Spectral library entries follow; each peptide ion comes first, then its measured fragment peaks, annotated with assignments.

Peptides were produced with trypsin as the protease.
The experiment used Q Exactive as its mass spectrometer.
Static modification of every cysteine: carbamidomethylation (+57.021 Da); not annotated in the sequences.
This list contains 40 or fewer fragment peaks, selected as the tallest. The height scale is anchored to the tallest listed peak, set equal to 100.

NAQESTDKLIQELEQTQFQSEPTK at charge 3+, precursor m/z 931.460
345.213[100.0] y3;
1065.519[87.3] y9;
836.415[81.9] y7;
1322.624[71.5] y11;
987.474[65.9] b9;
1100.557[60.7] b10;
1193.580[55.8] y10;
561.289[44.7] y5;
964.474[42.4] y8;
1357.665[40.4] b12;
1176.557[37.4] y10-NH3;
258.109[29.2] int. QE;
689.350[28.3] y6;
1435.706[26.6] y12;
314.146[24.5] b3;
1564.748[23.4] y13;
1304.615[22.2] y11-H2O;
230.113[18.7] int. QT;
1175.570[18.6];
947.448[18.3] y8-NH3;
969.461[17.0] b9-H2O;
443.190[16.7] b4;
672.321[16.4] y6-NH3;
915.480[15.6];
1470.734[15.4] b13;
456.245[15.3] y4-H2O;
371.192[14.2] int. IQE;
1805.877[14.2] y15;
1692.803[14.1] y14;
1228.615[13.5] b11;
1675.782[12.0] y14-NH3;
240.098[11.3] int. QE-H2O;
746.297[11.0] b7;
248.161[10.2] y2;
874.392[10.0] b8;
341.146[9.7];
1044.517[9.6];
212.103[9.5] int. QT-H2O;
656.326[9.2];
297.120[8.9] b3-NH3
Assignment confidence: 99%